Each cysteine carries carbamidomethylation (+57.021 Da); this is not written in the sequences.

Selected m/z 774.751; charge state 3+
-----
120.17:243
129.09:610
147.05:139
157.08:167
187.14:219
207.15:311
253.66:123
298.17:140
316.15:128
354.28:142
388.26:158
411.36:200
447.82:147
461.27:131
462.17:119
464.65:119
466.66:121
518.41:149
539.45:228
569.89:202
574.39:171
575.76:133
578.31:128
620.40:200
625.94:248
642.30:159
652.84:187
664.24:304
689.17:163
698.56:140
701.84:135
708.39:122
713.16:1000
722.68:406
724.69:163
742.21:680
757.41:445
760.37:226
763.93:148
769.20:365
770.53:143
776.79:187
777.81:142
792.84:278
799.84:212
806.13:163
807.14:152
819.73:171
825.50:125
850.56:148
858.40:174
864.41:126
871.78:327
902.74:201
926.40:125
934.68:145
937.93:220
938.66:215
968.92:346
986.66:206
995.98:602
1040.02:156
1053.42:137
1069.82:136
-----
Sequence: VSFDEQKLVENIKAFADAVAK (0.90)
Modifications: none
Calculated mass: 2321.2267 Da
Matched intensity: 28%
Bonds covered: 8 of 20
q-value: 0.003
Protein: Large ribosomal subunit protein uL1 (rplA, A9W8M1)
Position in protein: 178-198
Taxon: Methylorubrum extorquens
Measured neutral mass: 2321.231 Da
Residues whose order the peaks leave open: F3-D4, Q6-I12, K13-D17, A18-V19
Assigned peaks: y1 at 147.05, y4 at 388.26, y17^2 at 937.93, y19^3 at 713.16, y20^3 at 742.21, b2 at 187.14, b5 at 578.31, b12^2 at 701.84, b19^2 at 1053.42, y1-H2O at 129.09, b3-H2O at 316.15, y6 or y11^2 at 574.39, imm. F at 120.17

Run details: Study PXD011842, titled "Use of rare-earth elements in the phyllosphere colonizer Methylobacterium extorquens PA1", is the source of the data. Sample species: Methylorubrum extorquens PA1. Conditions of this sample: strain: PA1; material: bacterial cells. Proteolysis was carried out with trypsin. Instrument and fragmentation method: Orbitrap Fusion, HCD. MS2 resolution: low (0.5 m/z tolerance).